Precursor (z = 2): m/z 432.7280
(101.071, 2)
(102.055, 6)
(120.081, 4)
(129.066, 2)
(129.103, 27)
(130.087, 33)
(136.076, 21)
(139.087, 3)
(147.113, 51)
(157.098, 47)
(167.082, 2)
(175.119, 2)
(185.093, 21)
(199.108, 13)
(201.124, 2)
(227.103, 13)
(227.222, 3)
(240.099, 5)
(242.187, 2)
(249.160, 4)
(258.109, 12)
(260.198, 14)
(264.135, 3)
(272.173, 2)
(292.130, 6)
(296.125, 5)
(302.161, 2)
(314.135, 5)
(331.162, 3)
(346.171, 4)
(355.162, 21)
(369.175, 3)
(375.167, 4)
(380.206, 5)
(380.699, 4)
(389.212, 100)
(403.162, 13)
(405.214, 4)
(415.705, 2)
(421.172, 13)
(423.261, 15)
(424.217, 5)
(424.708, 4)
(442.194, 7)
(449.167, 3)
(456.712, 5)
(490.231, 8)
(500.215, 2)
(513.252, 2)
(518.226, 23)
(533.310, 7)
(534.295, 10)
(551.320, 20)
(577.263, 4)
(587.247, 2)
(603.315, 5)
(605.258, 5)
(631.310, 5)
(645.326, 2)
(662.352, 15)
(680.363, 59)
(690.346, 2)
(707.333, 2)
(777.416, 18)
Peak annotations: 147.113 y1 +K | 260.198 y2 +I | 423.261 y3 +Y | 551.320 y4 +Q | 680.363 y5 +E | 777.416 y6 +P | 389.212 y6²⁺ | 185.093 b2 +SP | 314.135 b3 +E | 442.194 b4 +Q | 605.258 b5 +Y | 129.103 y1-H2O | 130.087 y1-NH3 | 242.187 y2-H2O | 533.310 y4-H2O | 534.295 y4-NH3 | 662.352 y5-H2O | 380.206 y6-H2O²⁺ | 380.699 y6-NH3²⁺ | 167.082 b2-H2O | 296.125 b3-H2O | 587.247 b5-H2O | 157.098 a2 | 577.263 a5 | 424.217 parent-NH3²⁺ | 199.108 internal PE-CO | 227.103 internal PE | 240.099 internal EQ-H2O | 258.109 internal EQ | 264.135 internal QY-CO | 292.130 internal QY | 355.162 internal PEQ | 403.162 internal EQY-H2O | 405.214 internal QYI | 421.172 internal EQY | 518.226 internal PEQY | 631.310 internal PEQYI | 101.071 immonium Q | 102.055 immonium E | 136.076 immonium Y
Proposed peptides:
  SPEQYIK [0.99]
Chemical formula: C39H61N9O13
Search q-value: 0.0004
Protein: Eukaryotic translation initiation factor 4E family member 1c isoform X1 (eif4e1c, A0AC58H109)
Precursor neutral mass: 863.441 Da
Termini: one end was not made by the enzyme
Order not shown by the fragments: none

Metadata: The sample was taken from Danio rerio. The proteins underwent trypsin digestion. Fragmentation mode: HCD.